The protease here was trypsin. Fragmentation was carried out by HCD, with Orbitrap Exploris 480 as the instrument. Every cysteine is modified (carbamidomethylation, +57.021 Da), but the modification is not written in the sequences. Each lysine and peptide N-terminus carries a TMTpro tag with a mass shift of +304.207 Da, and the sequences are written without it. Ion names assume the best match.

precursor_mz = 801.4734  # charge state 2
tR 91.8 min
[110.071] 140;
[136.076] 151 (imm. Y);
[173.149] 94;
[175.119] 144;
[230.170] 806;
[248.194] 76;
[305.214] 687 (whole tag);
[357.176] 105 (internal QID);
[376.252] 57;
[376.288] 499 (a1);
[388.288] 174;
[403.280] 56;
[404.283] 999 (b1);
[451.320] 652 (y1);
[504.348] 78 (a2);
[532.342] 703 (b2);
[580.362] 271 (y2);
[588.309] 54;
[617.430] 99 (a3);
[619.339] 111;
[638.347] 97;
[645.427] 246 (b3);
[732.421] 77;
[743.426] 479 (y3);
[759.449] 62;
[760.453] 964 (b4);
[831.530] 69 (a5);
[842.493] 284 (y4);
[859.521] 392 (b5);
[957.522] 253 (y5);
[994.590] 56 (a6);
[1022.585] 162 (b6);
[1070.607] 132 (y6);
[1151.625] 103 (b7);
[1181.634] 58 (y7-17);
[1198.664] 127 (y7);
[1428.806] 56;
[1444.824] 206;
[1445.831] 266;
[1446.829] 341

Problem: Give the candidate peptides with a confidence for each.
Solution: VQIDVYEK [0.99]

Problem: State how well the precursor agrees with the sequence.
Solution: The calculated m/z is 801.4734, so the error is +0.1 ppm.